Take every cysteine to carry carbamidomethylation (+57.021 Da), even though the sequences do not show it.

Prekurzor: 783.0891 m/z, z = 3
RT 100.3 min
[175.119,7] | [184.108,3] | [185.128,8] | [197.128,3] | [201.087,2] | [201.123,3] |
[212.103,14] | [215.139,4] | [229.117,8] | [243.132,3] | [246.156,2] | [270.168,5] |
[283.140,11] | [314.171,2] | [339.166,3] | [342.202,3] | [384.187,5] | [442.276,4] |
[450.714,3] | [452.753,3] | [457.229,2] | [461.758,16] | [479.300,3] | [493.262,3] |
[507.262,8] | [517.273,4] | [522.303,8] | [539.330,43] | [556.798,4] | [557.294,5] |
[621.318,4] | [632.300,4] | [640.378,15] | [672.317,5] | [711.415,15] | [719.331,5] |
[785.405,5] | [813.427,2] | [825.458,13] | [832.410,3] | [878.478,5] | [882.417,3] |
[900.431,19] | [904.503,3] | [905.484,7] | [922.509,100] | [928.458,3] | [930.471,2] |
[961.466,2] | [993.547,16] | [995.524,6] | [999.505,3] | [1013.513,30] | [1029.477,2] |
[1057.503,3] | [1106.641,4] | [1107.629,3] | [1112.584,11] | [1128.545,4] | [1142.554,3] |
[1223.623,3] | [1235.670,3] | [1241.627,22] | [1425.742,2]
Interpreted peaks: {"y1": 175.12, "y2": 246.16, "y4": 442.28, "y5": 539.33, "y5^2": 270.17, "y6": 640.38, "y7": 711.42, "y8": 825.46, "y9": 922.51, "y9^2": 461.76, "y10": 993.55, "y11": 1106.64, "y12": 1235.67, "b2": 185.13, "b3": 314.17, "b5": 557.29, "b6": 672.32, "b7": 785.41, "b8": 900.43, "b8^2": 450.71, "b9": 1013.51, "b9^2": 507.26, "b10": 1112.58, "b10^2": 556.80, "b11": 1241.63, "b11^2": 621.32, "b13": 1425.74, "y5-NH3": 522.30, "y9-H2O": 904.50, "y9-NH3": 905.48, "y9-H2O^2": 452.75, "b8-H2O": 882.42, "b11-H2O": 1223.62, "internal-PN-CO": 184.11, "internal-PV": 197.13, "internal-AE": 201.09, "internal-DL-CO": 201.12, "internal-PN": 212.10, "internal-EI-CO": 215.14, "internal-DL": 229.12, "internal-EI": 243.13, "internal-APN": 283.14, "internal-LDL": 342.20, "internal-PNAT": 384.19, "internal-DLDL": 457.23}
First choice: LAEDKDLDLVEIAPNATPPVAR
Reliability: 99%
Close rivals: -
Monoisotopic mass: 2346.2431 Da; Precursor mass error: +1.0 ppm; Share of listed intensity explained: 88%; Cleavages seen: 18 of 21; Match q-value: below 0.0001; Protein match: Translation initiation factor IF-3 (infC, Q1LP79); Order not shown by the fragments: L1-A2, D4-K5, P19-V20

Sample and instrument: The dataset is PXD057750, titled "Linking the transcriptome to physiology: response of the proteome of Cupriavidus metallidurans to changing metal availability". Sample: Cupriavidus metallidurans CH34. Sample details: medium: Tris-buffered mineral salt medium with sodium gluconate. For digestion, trypsin was used. Which instrument and fragmentation? Orbitrap Exploris 480 and HCD.